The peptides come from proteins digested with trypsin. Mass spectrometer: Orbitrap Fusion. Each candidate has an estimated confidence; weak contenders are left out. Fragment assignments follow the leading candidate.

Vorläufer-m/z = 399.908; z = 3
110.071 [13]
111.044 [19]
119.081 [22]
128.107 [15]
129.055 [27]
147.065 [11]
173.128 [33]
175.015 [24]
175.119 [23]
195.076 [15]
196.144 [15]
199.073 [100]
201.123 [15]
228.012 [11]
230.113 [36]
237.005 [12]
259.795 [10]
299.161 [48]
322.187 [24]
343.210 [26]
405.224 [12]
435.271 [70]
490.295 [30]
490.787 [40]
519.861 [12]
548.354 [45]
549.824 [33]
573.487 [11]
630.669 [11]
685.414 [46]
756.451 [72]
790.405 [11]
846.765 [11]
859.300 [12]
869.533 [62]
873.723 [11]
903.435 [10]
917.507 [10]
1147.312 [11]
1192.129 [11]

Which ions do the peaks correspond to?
{"175.119": "y1", "435.271": "y3", "548.354": "y4", "685.414": "y5", "343.210": "y5(2+)", "756.451": "y6", "869.533": "y7", "549.824": "y9(2+)", "201.123": "b2", "490.787": "y8-NH3(2+)", "173.128": "a2", "230.113": "int TQ", "322.187": "int LAH", "110.071": "Imm-H"}

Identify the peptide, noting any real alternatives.
VTQLAHLFIR - firm

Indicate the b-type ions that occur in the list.
b2.

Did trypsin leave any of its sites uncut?
None were missed.